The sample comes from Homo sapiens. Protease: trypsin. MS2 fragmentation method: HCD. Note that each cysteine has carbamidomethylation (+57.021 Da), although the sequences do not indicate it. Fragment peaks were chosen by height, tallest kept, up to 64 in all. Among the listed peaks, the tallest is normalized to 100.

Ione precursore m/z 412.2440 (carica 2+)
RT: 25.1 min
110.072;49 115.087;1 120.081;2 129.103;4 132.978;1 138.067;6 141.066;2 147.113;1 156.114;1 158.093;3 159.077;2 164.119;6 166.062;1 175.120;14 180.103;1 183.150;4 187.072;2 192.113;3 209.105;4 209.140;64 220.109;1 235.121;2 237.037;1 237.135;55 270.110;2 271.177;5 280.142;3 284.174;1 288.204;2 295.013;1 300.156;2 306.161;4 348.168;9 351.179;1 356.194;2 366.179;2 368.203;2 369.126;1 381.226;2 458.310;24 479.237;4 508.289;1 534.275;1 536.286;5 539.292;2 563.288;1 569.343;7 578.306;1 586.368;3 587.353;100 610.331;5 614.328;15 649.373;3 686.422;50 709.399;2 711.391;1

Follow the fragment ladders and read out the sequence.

Charge 2+ and m/z 412.2440 put the neutral mass of the precursor at 822.473 Da.

y series, read from the C-terminus, beginning at water plus a proton (19.018):
y1 175.120: +156.102 = R
y2 288.204: +113.084 = L/I
y4 458.310: +170.106 = perhaps A + V, or G + L/I (order unknown)
y5 587.353: +129.043 = maybe E
y6 686.422: +99.069 = V
Spacing between the final y ion and MH+: 137.06 = H

b series (read from the N-terminus; start 1.007, a proton):
b2 237.135: +236.128 = perhaps H + V (order unknown)
b3 366.179: +129.044 = maybe E
b5 536.286: +170.107 = perhaps A + V, or G + L/I (order unknown)
b6 649.373: +113.087 = L/I
The last b ion falls 156.10 short of MH+ minus water, which corresponds to R

The steps fix HV[129.044 Da][170.107 Da]LR, where a mass stands for residues that they leave open. I and L are not distinguished.

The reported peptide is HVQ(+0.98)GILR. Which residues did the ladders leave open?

129.044 Da is Q(+0.98), whose residues add up to 129.043.
170.107 Da is GI, whose residues add up to 170.106.
Its calculated mass is 822.471 Da, and the precursor gives 822.473.

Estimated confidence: confident
Peaks accounted for: {"110.07": "imm(H)", "158.09": "y1-NH3", "159.08": "internal Q(+0.98)G-CO", "175.12": "y1", "187.07": "internal Q(+0.98)G", "209.14": "a2", "237.14": "b2", "271.18": "y2-NH3", "288.20": "y2", "300.16": "internal Q(+0.98)GI", "348.17": "b3-H2O", "366.18": "b3", "458.31": "y4", "508.29": "a5", "536.29": "b5", "587.35": "y5", "649.37": "b6", "686.42": "y6"}